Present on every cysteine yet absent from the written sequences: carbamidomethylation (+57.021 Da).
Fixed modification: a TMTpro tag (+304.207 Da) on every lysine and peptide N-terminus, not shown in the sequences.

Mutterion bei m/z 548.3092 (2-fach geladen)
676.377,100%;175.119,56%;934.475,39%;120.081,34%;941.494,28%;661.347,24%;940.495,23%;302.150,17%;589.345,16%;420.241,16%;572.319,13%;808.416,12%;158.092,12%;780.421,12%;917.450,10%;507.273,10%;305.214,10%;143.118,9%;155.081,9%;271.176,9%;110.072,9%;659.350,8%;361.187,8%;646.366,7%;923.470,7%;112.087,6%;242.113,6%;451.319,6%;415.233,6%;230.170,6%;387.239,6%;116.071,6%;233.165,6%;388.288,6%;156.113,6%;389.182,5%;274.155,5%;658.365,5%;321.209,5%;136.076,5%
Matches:
#1 DSPGFLR (near certain, 99%)
PTMs: only the fixed ones | Theoretical neutral mass: 1094.6045 Da | Mass error: -0.6 ppm | Share of listed intensity explained: 66% | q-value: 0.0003 | Protein match: E3 ubiquitin-protein ligase HECTD1 (HECTD1, Q9ULT8) | Residues: 2516-2522 | Species: Homo sapiens | Observed mass: 1094.604 Da | Stretches of unproven order: P3-G4
Identified fragments: 112.09 = imm R-NH3, 120.08 = imm F, 155.08 = internal PG, 158.09 = y1-NH3, 175.12 = y1, 242.11 = internal SPG, 271.18 = y2-NH3, 302.15 = internal PGF, 305.21 = tag ion, 389.18 = internal SPGF, 415.23 = internal PGFL, 420.24 = b1, 507.27 = b2, 572.32 = y5-NH3, 589.35 = y5, 658.37 = y6-H2O, 659.35 = y6-NH3, 661.35 = b4, 676.38 = y6, 780.42 = a5, 808.42 = b5

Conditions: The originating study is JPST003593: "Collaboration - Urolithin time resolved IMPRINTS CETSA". Sample: Homo sapiens. HEK293 cells treated, heat-challenged (IMPRINTS-CETSA), soluble proteins digested, TMT16-labelled, pooled and fractionated offline; fractions analysed by LC-MS/MS on a Q Exactive. The sample: strain: HEK293; material: cells; fraction: 8. The protease here was trypsin. The mass spectrometer used was Q Exactive, with HCD as the fragmentation method.